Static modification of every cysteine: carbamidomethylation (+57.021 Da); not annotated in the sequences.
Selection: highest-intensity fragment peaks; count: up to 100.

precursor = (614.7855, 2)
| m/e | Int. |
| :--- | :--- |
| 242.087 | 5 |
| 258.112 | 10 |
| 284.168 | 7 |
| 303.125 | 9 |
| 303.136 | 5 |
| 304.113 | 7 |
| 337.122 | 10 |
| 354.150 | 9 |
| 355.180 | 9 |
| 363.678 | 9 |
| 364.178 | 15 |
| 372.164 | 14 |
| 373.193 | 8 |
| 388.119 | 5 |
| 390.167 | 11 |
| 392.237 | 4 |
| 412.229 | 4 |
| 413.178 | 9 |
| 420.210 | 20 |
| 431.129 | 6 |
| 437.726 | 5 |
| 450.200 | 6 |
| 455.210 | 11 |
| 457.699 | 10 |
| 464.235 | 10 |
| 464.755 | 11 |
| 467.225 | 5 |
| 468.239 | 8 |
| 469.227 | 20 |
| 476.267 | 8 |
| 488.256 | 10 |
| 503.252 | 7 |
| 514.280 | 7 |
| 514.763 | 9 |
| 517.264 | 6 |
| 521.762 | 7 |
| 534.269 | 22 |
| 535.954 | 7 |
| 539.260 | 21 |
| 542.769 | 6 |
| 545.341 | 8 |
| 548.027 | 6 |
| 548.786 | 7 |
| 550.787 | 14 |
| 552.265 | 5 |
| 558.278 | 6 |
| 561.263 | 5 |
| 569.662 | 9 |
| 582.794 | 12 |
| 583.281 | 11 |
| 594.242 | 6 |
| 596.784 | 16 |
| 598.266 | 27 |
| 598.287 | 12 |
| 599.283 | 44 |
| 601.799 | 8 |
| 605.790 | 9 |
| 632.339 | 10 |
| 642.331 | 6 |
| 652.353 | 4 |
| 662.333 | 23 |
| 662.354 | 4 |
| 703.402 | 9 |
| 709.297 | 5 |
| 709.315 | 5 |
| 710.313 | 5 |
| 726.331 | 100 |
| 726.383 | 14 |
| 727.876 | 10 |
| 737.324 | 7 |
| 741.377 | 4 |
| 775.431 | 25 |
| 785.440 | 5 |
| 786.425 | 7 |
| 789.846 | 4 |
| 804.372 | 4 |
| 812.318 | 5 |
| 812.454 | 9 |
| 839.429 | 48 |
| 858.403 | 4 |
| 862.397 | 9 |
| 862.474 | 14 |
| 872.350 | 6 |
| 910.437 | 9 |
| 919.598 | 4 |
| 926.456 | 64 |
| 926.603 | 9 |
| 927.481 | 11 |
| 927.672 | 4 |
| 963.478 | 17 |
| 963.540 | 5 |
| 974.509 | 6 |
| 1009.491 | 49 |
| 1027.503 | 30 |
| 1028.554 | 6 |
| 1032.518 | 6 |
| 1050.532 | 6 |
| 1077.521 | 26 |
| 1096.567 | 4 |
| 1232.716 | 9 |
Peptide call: NSTSIQEM[+15.9949]FR
Confidence in the match: 99%
Calculated monoisotopic mass: 1227.5554 Da
Bond coverage: 6 of 9
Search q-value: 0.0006
Neutral mass: 1227.556 Da
Residues the ladder does not order: N1-S2, M8-R10
Fragment assignments: y5 = 726.331 | y7 = 926.456 | y8-H2O = 1009.491 | y6 = 839.429 | y8 = 1027.503 | y4 = 598.266 | y5-CH4SO = 662.333 | y4-CH4SO = 534.269 | y3 = 469.227 | y6++ = 420.210 | precursor-CH4SO++ = 582.794 | y7-NH3++ = 455.210 | b4 = 390.167 | precursor-H2O++ = 605.790 | b3 = 303.125 | b5 = 503.252 | y9-CH4SO = 1050.532 | y5-NH3 = 709.297

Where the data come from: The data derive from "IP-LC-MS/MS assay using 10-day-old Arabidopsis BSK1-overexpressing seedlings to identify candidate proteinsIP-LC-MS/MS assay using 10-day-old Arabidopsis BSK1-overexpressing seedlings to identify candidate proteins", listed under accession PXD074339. Sample origin: Arabidopsis thaliana. The sample: material: seedlings; time: 10 days; extract: anti-GFP immunoprecipitation. Cleavage enzyme: trypsin. MS/MS on timsTOF Pro, fragmentation by CID.